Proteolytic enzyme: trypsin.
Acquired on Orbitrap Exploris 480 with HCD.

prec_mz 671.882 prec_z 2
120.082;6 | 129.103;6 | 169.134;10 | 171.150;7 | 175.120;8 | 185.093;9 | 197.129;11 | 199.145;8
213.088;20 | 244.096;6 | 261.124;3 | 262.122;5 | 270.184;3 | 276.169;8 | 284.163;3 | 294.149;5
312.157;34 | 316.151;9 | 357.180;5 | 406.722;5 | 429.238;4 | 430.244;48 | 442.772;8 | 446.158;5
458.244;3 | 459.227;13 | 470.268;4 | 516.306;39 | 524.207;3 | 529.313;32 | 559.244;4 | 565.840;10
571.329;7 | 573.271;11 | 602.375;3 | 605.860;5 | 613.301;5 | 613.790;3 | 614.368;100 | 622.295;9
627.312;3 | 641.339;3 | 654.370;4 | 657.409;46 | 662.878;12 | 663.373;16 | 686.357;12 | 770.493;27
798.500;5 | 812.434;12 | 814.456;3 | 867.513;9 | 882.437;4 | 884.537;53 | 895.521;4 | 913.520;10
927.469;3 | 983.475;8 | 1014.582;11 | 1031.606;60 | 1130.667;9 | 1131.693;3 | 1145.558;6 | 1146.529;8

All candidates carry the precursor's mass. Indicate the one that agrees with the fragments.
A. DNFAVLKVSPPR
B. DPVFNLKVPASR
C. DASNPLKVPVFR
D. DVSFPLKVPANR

Choice B, DPVFNLKVPASR.

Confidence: confident, 99%
Annotation:
614.368	y11^2+
1031.606	y9
884.537	y8
430.244	y4
657.409	y6
516.306	y9^2+
312.157	b3
529.313	y5
770.493	y7
213.088	b2
663.373	p-NH3^2+
459.227	b4
686.357	b6
662.878	p-H2O^2+
1014.582	y9-NH3
573.271	b5
197.129	int(PV)
913.520	b8
169.134	int(PV-CO)
565.840	y10^2+
1130.667	y10
185.093	a2
867.513	y8-NH3
175.120	y1
442.772	y8^2+
571.329	int(PVFNL)
120.082	immonium F
294.149	b3-H2O
605.860	y11-NH3^2+
262.122	int(FN)
458.244	int(PVFN)
814.456	b7
284.163	a3